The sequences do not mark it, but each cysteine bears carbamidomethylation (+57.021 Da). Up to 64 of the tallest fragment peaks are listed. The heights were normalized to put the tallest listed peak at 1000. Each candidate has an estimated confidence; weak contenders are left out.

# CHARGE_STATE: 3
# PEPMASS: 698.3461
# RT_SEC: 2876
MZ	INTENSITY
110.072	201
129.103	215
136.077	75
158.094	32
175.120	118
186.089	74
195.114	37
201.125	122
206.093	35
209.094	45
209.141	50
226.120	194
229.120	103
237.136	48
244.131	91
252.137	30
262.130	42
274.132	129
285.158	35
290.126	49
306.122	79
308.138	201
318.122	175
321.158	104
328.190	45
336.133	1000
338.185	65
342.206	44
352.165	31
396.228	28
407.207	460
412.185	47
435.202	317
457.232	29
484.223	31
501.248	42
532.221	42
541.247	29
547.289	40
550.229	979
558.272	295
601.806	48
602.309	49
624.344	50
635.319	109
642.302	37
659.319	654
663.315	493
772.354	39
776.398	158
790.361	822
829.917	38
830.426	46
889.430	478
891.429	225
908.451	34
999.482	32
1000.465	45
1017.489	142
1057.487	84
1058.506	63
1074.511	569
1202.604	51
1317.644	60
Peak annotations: y1 (175.12) | y2 (338.19) | y3 (501.25) | y4 (558.27) | y5 (659.32) | y6 (790.36) | y7 (889.43) | y8 (1017.49) | y9 (1074.51) | y10 (1202.60) | y10++ (601.81) | y11 (1317.64) | y14++ (829.92) | b3 (336.13) | b4 (435.20) | b5 (550.23) | b6 (663.32) | b7 (776.40) | b8 (891.43) | y1-NH3 (158.09) | y2-NH3 (321.16) | y3-NH3 (484.22) | y4-NH3 (541.25) | y6-H2O (772.35) | y8-H2O (999.48) | y8-NH3 (1000.47) | y9-NH3 (1057.49) | b3-H2O (318.12) | b5-H2O (532.22) | a3 (308.14) | a4 (407.21) | a6 (635.32) | int(GQ) (186.09) | int(DL-CO) (201.13) | int(HV-CO) (209.14) | int(DL) (229.12) | int(HV) (237.14) | int(DK) (244.13) | int(GQV) (285.16) | int(VDL) (328.19) | int(DLL) (342.21) | int(HVD) (352.17) | int(DLLD) (457.23) | immonium H (110.07) | immonium Y (136.08) | y10++ M+1 (602.31) | y14++ M+1 (830.43)
Call: [Gln->pyro-Glu]-QSHVDLLDKGQVMTGYYR (confidence 0.99)
Modifications: cyclisation to pyroglutamate on the N-terminus
Bonds covered: 15 of 17
Protein's organism: Homo sapiens
Order taken from the database: Q1-H3

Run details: Sample from Homo sapiens. Digestion of the proteins employed trypsin. Acquired with HCD fragmentation.